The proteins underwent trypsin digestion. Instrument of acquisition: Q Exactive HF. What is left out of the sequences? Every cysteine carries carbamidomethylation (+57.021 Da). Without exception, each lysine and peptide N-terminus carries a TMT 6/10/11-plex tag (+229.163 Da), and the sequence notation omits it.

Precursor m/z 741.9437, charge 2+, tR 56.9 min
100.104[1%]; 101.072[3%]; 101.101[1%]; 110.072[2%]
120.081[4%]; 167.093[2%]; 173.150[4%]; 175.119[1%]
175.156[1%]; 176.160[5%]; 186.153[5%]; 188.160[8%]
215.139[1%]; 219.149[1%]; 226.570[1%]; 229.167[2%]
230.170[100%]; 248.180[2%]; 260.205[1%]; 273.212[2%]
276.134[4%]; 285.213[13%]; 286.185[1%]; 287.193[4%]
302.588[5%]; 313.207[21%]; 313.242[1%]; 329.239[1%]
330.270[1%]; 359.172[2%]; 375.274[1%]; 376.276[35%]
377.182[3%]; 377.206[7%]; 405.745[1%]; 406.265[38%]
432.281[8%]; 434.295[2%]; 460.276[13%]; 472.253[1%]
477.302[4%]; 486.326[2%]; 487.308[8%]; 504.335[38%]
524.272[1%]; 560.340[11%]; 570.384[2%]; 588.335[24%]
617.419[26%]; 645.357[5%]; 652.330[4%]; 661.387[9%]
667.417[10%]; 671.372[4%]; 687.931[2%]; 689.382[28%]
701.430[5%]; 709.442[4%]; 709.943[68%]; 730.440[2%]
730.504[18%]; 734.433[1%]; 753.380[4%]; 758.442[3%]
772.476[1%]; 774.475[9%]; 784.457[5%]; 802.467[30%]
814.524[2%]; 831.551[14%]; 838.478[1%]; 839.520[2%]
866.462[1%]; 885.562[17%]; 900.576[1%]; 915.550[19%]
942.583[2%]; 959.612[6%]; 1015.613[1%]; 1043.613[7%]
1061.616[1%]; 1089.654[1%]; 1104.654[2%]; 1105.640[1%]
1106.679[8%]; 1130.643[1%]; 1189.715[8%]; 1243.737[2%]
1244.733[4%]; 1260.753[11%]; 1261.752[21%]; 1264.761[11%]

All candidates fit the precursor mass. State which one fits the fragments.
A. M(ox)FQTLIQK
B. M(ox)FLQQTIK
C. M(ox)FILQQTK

Best fit: A
Matches (b and y ions) = 12 for A, 5 for B and 5 for C.

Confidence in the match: 0.99
Fragment annotation:
y1	376.276
y2	504.335
y3	617.419
y4	730.504
y5	831.551
y6	959.612
y7	1106.679
b1	377.206
b2	524.272
b3	652.330
b4	753.380
b5	866.462
y2-H2O	486.326
y2-NH3	487.308
y5-NH3	814.524
y6-NH3	942.583
y7-NH3	1089.654
b2-CH4SO	460.276
b3-CH4SO	588.335
b4-CH4SO	689.382
b5-CH4SO	802.467
b6-CH4SO	915.550
b7-CH4SO	1043.613
prec-CH4SO^2+	709.943
FQT-H2O internal	359.172
FQT internal	377.182
imm. Q	101.072
imm. F	120.081
intact tag	230.170